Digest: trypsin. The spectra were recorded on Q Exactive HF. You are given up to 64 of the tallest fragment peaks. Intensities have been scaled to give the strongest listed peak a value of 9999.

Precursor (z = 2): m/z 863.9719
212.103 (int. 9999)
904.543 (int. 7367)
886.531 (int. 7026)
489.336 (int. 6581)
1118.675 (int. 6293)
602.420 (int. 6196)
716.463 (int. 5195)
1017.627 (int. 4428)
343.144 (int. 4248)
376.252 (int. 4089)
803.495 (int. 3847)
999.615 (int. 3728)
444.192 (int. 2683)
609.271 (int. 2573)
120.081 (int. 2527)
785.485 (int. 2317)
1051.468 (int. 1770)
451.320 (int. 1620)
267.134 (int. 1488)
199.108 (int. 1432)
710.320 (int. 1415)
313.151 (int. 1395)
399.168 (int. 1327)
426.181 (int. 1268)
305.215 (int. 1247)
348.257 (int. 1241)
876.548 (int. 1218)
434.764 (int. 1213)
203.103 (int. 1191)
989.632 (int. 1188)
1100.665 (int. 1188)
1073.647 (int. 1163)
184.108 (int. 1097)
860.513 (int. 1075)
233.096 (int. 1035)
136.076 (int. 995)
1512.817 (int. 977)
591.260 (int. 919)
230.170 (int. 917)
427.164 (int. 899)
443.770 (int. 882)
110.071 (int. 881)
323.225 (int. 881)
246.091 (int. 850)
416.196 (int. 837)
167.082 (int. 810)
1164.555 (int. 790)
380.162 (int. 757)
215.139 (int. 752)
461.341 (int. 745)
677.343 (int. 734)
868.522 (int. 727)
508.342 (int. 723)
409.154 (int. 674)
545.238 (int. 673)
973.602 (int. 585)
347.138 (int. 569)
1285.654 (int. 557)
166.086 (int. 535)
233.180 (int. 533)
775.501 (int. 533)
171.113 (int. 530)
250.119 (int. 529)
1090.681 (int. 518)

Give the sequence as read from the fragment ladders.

The precursor ion at m/z 863.9719 carries charge 2+, so its neutral mass is 1725.929 Da.

Series: y; read from: C-terminus; start: water plus a proton (19.018):
y1 166.086: +147.068 = F
y2 267.134: +101.048 = T
y 609.271: +342.137 = an unassigned stretch
y 710.320: +101.049 = T
Whole peptide (MH+) minus the last y ion: 1016.62 = an unassigned stretch

From a start of one proton (1.007), the b ions read from the N-terminal end:
b1 376.252: +375.245 = A with the terminal +304.21
b2 489.336: +113.084 = L/I
b3 602.420: +113.084 = L/I
b4 716.463: +114.043 = N
b5 803.495: +87.032 = S
b6 904.543: +101.048 = T
b7 1017.627: +113.084 = L/I
b8 1118.675: +101.048 = T

From these steps alone: [+304.2071]-ALLNSTLT(342.137 Da)TF. Any L could be I.

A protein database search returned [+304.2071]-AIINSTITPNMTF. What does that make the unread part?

342.137 = PNM (calculated 342.136)
Its calculated mass is 1725.930 Da, and the precursor gives 1725.929.

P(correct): 99%
What each peak is: 120.08 = imm F; 166.09 = y1; 171.11 = int TP-CO; 184.11 = int PN-CO; 199.11 = int TP; 212.10 = int PN; 215.14 = int TI; 233.10 = int MT; 246.09 = int NM; 267.13 = y2; 305.22 = cleaved tag; 313.15 = int TPN; 343.14 = int PNM; 347.14 = int NMT; 348.26 = a1; 376.25 = b1; 380.16 = y3-H2O; 444.19 = int TPNM; 461.34 = a2; 489.34 = b2; 591.26 = y5-H2O; 602.42 = b3; 609.27 = y5; 710.32 = y6; 716.46 = b4; 775.50 = a5; 785.49 = b5-H2O; 803.50 = b5; 876.55 = a6; 886.53 = b6-H2O; 904.54 = b6; 989.63 = a7; 999.62 = b7-H2O; 1017.63 = b7; 1090.68 = a8; 1100.67 = b8-H2O; 1118.68 = b8